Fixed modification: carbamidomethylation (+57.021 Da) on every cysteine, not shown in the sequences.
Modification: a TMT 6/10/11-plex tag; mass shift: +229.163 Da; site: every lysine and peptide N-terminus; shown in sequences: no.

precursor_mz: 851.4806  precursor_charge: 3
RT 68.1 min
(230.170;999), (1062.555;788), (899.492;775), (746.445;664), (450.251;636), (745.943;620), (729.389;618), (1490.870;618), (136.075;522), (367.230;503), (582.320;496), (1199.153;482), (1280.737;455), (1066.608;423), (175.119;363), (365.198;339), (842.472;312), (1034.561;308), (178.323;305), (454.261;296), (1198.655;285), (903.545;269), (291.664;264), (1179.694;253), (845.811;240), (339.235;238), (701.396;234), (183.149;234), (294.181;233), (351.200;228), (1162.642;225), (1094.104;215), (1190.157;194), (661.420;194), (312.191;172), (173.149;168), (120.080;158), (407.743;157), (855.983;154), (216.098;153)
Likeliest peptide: HSQFIGYPITLYLEKER
Conf.: moderate
Also possible: HSQFLGYPITLYLEKER [very low]
Precursor neutral mass: 2551.420 Da
Ion assignments (best match):
120.080  imm. F
136.075  imm. Y
175.119  y1
216.098  int(SQ)
230.170  cleaved tag
291.664  b3(2+)
294.181  int(PIT-18)
312.191  int(PIT)
339.235  a1
365.198  b4(2+)
367.230  b1
450.251  b6(2+)
454.261  b2
582.320  b3
661.420  y3
701.396  a4
729.389  b4
745.943  y10(2+)
746.445  y10(2+) iso1
842.472  b5
845.811  prec-17(3+)
855.983  y12(2+)
899.492  b6
903.545  y5
1034.561  a7
1062.555  b7
1066.608  y6
1179.694  y7
1280.737  y8
1490.870  y10

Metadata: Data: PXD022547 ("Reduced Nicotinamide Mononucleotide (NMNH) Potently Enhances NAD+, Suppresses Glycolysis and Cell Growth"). The sample comes from Homo sapiens. Sample conditions: material: cultured cells. The sample was digested using trypsin. The peptide ions were fragmented by HCD; the mass spectrometer was Orbitrap Fusion Lumos.